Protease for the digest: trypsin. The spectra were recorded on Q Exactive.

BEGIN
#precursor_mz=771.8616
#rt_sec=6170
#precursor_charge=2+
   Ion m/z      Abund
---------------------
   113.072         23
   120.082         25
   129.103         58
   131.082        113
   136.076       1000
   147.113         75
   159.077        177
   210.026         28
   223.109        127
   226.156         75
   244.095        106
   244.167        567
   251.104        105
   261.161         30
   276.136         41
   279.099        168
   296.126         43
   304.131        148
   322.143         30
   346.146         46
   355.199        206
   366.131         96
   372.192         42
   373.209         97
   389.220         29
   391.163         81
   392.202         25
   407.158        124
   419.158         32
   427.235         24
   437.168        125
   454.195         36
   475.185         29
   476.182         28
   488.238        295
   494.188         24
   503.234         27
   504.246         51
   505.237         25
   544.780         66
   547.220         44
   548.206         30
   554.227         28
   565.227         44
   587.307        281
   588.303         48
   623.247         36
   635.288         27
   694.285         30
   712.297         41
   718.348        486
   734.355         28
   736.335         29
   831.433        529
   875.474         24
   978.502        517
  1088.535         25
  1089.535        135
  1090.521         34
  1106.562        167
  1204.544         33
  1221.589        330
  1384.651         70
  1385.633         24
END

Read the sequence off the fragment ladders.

Precursor m/z 771.8616, charge 2+, neutral mass 1541.709 Da.

The y series is read from the C-terminus and starts from water plus a proton (19.018):
y1 147.113: +128.095 = K
y2 244.167: +97.054 = P
y3 373.209: +129.042 = E
y4 488.238: +115.029 = D
y5 587.307: +99.069 = V
y6 718.348: +131.041 = M
y7 831.433: +113.085 = L/I
y8 978.502: +147.069 = F
y9 1106.562: +128.060 = Q
y10 1221.589: +115.027 = D
y11 1384.651: +163.062 = Y
What is left from the last y ion to MH+: 158.06 = a mass that would fit A + S, or G + T

b series, N-terminal residue first, counted from a proton (1.007):
b2 159.077: +158.070 = a mass that would fit A + S, or G + T
b3 322.143: +163.066 = Y
b4 437.168: +115.025 = D
b5 565.227: +128.059 = Q
b6 712.297: +147.070 = F

What the steps support is [gap 158.070]YDQFLMVDEPK; they leave the rest open. Each L may be isoleucine.

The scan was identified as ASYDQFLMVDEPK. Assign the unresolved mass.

158.070 = AS (calculated 158.069)
Whole peptide: calculated 1541.707 Da, measured 1541.709.

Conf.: firm, 99%
Ion assignments:
  120.082 imm. F
  129.103 y1-H2O
  131.082 a2
  136.076 imm. Y
  147.113 y1
  159.077 b2
  223.109 internal-SY-CO
  226.156 y2-H2O
  244.095 internal-DQ
  244.167 y2
  251.104 internal-SY
  261.161 internal-FL
  276.136 internal-QF
  279.099 internal-YD
  304.131 b3-H2O
  322.143 b3
  346.146 internal-MVD
  355.199 y3-H2O
  366.131 internal-SYD
  373.209 y3
  389.220 internal-QFL
  391.163 internal-DQF
  392.202 internal-FLM
  407.158 internal-YDQ
  419.158 b4-H2O
  437.168 b4
  475.185 internal-MVDE
  488.238 y4
  494.188 internal-SYDQ
  504.246 internal-DQFL
  544.780 y9-H2O++
  547.220 b5-H2O
  548.206 b5-NH3
  554.227 internal-YDQF
  565.227 b5
  587.307 y5
  694.285 b6-H2O
  712.297 b6
  718.348 y6
  831.433 y7
  978.502 y8
  1089.535 y9-NH3
  1106.562 y9
  1221.589 y10
  1384.651 y11